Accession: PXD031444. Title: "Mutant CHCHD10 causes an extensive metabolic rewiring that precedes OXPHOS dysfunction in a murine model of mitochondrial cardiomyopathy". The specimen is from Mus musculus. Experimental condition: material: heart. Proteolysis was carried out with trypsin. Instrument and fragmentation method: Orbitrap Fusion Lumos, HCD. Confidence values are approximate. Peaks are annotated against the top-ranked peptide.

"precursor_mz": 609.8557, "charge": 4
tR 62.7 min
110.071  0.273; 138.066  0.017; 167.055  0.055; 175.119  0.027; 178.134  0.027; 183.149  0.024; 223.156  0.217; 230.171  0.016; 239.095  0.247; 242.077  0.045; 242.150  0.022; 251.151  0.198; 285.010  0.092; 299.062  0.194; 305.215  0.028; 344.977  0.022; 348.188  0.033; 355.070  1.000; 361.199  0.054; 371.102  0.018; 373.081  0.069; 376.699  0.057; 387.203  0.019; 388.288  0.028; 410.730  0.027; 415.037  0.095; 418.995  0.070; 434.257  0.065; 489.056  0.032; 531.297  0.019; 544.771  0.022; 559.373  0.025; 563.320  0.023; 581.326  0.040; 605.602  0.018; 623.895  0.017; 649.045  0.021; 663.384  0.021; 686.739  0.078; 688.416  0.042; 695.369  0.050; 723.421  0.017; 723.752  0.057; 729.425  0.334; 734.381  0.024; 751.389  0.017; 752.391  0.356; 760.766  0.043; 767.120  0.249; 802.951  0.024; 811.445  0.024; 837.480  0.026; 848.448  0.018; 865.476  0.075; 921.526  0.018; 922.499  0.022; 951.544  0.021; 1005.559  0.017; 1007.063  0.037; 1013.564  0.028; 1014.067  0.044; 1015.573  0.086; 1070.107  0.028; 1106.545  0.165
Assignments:
175.12  y1 +R
559.37  y7(2+)
623.90  y8(2+) +E
688.42  y9(2+) +E
802.95  y11(2+) +ND
649.05  y14(3+) +AIR
686.74  y15(3+) +L
729.43  y16(3+) +Q
767.12  y17(3+) +L
251.15  b2 +HL
531.30  b9(2+)
361.20  b3-H2O
223.16  a2
605.60  parent-NH3(4+)
110.07  imm(H)
305.22  tag ion
Top candidate: HLQLAIRNDEELNK[+304.2071]LLGR
Confidence in the match: very high
Other contenders: none
Calculated monoisotopic mass: 2435.3933 Da
Precursor mass error: +0.1 ppm
Explained intensity: 31%
Cleavages seen: 9 of 17
Precursor neutral mass: 2435.394 Da
Residues whose order the peaks leave open: A5-R7, N8-D9, L12-G17